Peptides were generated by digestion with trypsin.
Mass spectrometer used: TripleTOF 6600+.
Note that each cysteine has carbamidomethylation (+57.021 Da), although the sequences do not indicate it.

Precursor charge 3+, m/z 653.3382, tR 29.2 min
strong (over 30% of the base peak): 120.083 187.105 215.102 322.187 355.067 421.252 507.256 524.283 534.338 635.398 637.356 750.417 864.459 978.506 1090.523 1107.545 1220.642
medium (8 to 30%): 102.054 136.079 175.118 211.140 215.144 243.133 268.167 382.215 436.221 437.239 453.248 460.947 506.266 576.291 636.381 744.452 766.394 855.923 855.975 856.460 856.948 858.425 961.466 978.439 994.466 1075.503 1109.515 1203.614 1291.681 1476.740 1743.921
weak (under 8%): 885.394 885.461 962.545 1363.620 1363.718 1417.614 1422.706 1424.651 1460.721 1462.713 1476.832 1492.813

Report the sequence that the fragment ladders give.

A precursor at m/z 653.3382 with charge 3+ means a neutral mass of 1956.993 Da.

y series, read from the C-terminus, beginning at water plus a proton (19.018):
y1 175.118: +156.100 = R
y2 322.187: +147.069 = F
y3 421.252: +99.065 = V
y4 534.338: +113.086 = L/I
y5 635.398: +101.060 = T
y6 750.417: +115.019 = D
y7 864.459: +114.042 = N
y8 978.506: +114.047 = N
y9 1107.545: +129.039 = E
y10 1220.642: +113.097 = L/I
y11 1291.681: +71.039 = A
y? 1743.921: +452.240 = a gap that this step does not resolve
Intact peptide (MH+) less the final y ion: 214.08 = a gap consistent with D + V

b series, reading in from the N-terminus, initial value a proton (1.007):
b2 215.102: +214.095 = a gap consistent with D + V
b? 1424.651: +1209.549 = a gap that this step does not resolve

Combined: <gap 214.095><gap 452.240>ALENNDTLVFR. These steps give only the mass of each gap. L is written for L/I.

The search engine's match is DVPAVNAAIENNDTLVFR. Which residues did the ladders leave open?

DV accounts for the 214.095 gap (calc. 214.095).
PAVNA accounts for the 452.240 gap (calc. 452.238).
Calculated mass 1956.991 Da; observed 1956.993 Da.

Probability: 99%
Fragment annotation: {"175.118": "y1", "322.187": "y2", "421.252": "y3", "534.338": "y4", "635.398": "y5", "750.417": "y6", "864.459": "y7", "978.506": "y8", "1107.545": "y9", "1220.642": "y10", "1291.681": "y11", "1476.740": "y13", "1743.921": "y16", "215.102": "b2", "1424.651": "b14", "961.466": "y8-NH3", "1090.523": "y9-NH3", "1203.614": "y10-NH3", "187.105": "a2", "243.133": "internal IE", "268.167": "internal VPA", "453.248": "internal PAVNA", "524.283": "internal PAVNAA", "102.054": "imm. E", "120.083": "imm. F"}